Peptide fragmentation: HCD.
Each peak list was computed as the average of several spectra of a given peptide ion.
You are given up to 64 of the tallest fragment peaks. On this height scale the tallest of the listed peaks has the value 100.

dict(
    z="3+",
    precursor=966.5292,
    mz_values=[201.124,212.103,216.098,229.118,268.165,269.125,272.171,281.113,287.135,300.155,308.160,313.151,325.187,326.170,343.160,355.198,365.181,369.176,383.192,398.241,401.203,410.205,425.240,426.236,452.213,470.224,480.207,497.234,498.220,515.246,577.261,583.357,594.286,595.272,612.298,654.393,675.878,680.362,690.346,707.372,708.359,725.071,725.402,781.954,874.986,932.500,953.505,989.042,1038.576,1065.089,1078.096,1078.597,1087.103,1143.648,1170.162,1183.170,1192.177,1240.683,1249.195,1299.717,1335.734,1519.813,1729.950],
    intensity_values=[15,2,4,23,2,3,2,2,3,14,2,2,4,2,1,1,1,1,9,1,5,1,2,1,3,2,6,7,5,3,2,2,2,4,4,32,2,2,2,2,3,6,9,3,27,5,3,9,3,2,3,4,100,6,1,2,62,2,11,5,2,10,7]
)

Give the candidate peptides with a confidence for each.
1. DLATNPIPVLDGELVGALRPSDAPLTPR (prob. 0.99)

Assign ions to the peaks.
{"a2+": 201.12, "int. NP": 212.10, "int. TN": 216.10, "b2+": 229.12, "int. ATN-H2O": 269.13, "y2+": 272.17, "int. ATN": 287.14, "b3+": 300.16, "int. TNP": 313.15, "int. NPI": 325.19, "b4-H2O+": 383.19, "b4+": 401.20, "int. PVLD": 425.24, "int. TNPI": 426.24, "b5-H2O+": 497.23, "b5-NH3+": 498.22, "b5+": 515.25, "y5+": 583.36, "b6-H2O+": 594.29, "b6-NH3+": 595.27, "b6+": 612.30, "y6+": 654.39, "y13++": 675.88, "b7-H2O+": 707.37, "b7-NH3+": 708.36, "y15++": 781.95, "y17++": 874.99, "y18++": 932.50, "y9+": 953.51, "y19++": 989.04, "y20++": 1038.58, "b21++": 1065.09, "y21-H2O++": 1078.10, "y21-NH3++": 1078.60, "y21++": 1087.10, "y22++": 1143.65, "y23-H2O++": 1183.17, "y23++": 1192.18, "y24-NH3++": 1240.68, "y24++": 1249.20, "y25++": 1299.72}

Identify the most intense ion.
For m/z 1087.103, the assignment is y21++: the last 21 residues (PVLDGELVGALRPSDAPLTPR), charge 2+.